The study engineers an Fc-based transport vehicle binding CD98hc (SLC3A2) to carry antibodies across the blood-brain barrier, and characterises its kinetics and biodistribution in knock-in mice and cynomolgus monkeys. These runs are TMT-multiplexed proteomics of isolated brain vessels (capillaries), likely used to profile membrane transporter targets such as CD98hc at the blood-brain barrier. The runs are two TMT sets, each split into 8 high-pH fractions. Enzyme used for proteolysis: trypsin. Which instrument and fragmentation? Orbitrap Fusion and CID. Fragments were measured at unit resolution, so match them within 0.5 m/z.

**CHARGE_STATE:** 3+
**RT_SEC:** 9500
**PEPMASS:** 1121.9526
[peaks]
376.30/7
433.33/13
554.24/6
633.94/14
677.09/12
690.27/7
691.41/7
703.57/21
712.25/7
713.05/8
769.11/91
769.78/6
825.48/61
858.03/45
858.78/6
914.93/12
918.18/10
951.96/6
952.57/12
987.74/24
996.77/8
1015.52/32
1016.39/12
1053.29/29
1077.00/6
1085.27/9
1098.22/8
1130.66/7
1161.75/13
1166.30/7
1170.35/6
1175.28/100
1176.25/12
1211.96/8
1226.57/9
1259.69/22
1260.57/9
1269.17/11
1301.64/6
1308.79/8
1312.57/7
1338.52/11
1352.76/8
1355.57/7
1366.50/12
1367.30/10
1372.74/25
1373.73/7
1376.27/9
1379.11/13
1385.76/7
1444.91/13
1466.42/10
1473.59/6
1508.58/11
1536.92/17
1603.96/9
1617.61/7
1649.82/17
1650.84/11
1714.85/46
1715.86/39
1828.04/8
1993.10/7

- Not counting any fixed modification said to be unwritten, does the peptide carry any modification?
  Yes. Reportable: a TMT 6/10/11-plex tag on the N-terminus, a TMT 6/10/11-plex tag on K1 and a TMT 6/10/11-plex tag on K26.

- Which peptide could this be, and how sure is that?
  [TMT6plex]-K[TMT6plex]YDLESASAILPSSAIEDPDLGSLGK[TMT6plex]
Match probability: 0.99
Lower-ranked matches: none found

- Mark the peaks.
    376.30 y(1)
  433.33 y(2)
  554.24 b(5)++
  677.09 b(8)++
  703.57 b(9)-H2O++
  712.25 b(9)++
  769.11 b(10)++
  825.48 b(11)++
  858.03 y(15)++
  914.93 y(16)++
  951.96 b(14)-H2O++
  987.74 b(15)-H2O++
  996.77 b(15)++
  1015.52 y(8)
  1016.39 y(8) isotope
  1053.29 b(16)++
  1130.66 y(9)
  1166.30 b(18)-H2O++
  1175.28 b(18)++
  1259.69 y(10)
  1260.57 y(10) isotope
  1352.76 b(8)
  1366.50 b(22)++
  1372.74 y(11)
  1373.73 y(11) isotope
  1466.42 b(24)++
  1536.92 b(10)
  1649.82 b(11)
  1650.84 b(11) isotope
  1714.85 y(15)
  1715.86 y(15) isotope
  1828.04 y(16)

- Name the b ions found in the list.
  b5, b8, b9, b10, b11, b15, b16, b18, b22 and b24.

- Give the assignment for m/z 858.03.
  The ion at m/z 858.03 is y(15)++, corresponding to the last 15 residues (PSSAIEDPDLGSLGK), charge 2+.